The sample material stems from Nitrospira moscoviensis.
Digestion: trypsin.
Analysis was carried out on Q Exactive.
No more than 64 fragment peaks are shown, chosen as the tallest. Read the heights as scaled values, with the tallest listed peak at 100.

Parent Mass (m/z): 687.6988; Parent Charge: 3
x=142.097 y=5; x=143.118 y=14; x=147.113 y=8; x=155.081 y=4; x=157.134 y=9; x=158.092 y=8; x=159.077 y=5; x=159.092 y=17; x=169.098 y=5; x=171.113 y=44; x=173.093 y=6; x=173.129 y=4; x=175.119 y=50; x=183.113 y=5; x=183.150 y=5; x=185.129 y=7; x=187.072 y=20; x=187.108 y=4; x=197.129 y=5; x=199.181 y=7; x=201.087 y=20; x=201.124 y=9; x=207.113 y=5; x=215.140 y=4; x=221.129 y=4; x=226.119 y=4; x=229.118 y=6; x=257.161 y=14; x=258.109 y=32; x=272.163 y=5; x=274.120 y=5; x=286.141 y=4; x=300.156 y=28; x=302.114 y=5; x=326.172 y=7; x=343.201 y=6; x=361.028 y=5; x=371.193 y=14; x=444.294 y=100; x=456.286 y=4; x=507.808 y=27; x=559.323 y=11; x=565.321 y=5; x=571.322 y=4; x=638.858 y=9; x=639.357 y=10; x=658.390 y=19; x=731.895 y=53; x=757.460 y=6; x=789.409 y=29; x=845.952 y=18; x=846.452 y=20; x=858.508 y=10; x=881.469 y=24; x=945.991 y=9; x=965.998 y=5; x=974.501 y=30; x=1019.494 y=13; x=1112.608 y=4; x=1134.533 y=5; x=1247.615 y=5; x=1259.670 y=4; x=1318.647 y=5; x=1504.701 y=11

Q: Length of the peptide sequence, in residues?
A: Number of residues: 18.

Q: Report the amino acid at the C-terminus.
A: R, arginine.

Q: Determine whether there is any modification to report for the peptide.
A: None.

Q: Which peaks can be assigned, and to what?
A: y1 +R (175.119), y4 +GIV (444.294), y5 +D (559.323), y6 +V (658.390), y7 +V (757.460), y8 +T (858.508), y9²⁺ +R (507.808), y10²⁺ +D (565.321), y11²⁺ +F (638.858), y12²⁺ +W (731.895), y13²⁺ +D (789.409), y14²⁺ +L (845.952), y15²⁺ +A (881.469), y16²⁺ +E (945.991), y17²⁺ +G (974.501), b2 +LG (171.113), b3 +E (300.156), b4 +A (371.193), y1-NH3 (158.092), y2-NH3 (257.161), y10-NH3 (1112.608), y11-NH3 (1259.670), y17-NH3²⁺ (965.998), a2 (143.118), a3 (272.163), a4 (343.201), int(AL-CO) (157.134), int(GE-CO) (159.077), int(EA-CO) (173.093), int(TV-CO) (173.129), int(TV-H2O) (183.113), int(AL) (185.129), int(GE) (187.072), int(EA) (201.087), int(TV) (201.124), int(LD) (229.118), int(GEA) (258.109), int(DW-CO) (274.120), int(DGI) (286.141), int(DW) (302.114), immonium W (159.092), y11²⁺ iso1 (639.357), y14²⁺ iso1 (846.452)

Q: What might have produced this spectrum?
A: LGEALDWFDRTVVDGIVR
Conf.: 99%

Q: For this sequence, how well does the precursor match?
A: The m/z calculates to 687.6970, so the error is +2.7 ppm.